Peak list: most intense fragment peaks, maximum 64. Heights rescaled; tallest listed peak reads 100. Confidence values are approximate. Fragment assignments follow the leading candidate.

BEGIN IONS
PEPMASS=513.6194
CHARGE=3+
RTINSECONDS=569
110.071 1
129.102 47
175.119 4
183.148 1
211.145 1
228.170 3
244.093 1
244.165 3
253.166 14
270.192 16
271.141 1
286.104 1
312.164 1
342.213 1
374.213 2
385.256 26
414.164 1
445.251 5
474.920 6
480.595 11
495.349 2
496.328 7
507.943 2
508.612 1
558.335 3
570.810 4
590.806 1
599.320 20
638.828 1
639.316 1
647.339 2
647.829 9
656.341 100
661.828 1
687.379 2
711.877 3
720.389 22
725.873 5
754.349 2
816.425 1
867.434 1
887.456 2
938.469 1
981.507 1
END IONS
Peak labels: 175.119 (y1), 211.145 (b2-NH3), 228.170 (b2), 271.141 (int AQA), 342.213 (b3), 374.213 (y3), 445.251 (y4), 480.595 (y13(3+)), 507.943 (prec-NH3(3+)), 558.335 (y5), 570.810 (y10(2+)), 590.806 (y11-NH3(2+)), 599.320 (y11(2+)), 647.829 (y12-NH3(2+)), 656.341 (y12(2+)), 687.379 (y6), 711.877 (y13-NH3(2+)), 720.389 (y13(2+)), 816.425 (y7), 887.456 (y8), 981.507 (b9)
Leading candidate: VKNGPRAEEIAQAR, probability 99%
Mods: none | Monoisotopic mass: 1537.8325 Da | Bond coverage: 11 of 13 | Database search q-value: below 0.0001 | From protein: Secretion protein HlyD family protein (Amuc_1382, B2UKT3) | Protein positions: 100-113 | Observed mass: 1537.836 Da | Order not shown by the fragments: P5-R6, Q12-A13

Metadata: The sample analysed here came from Akkermansia muciniphila ATCC BAA-835. The sample: strain: MucT (ATCC BAA-835); material: cells; medium: basal medium; treatment: vehicle control; time: 21 h. Digestion enzyme: trypsin. Acquisition: HCD on Orbitrap Exploris 480.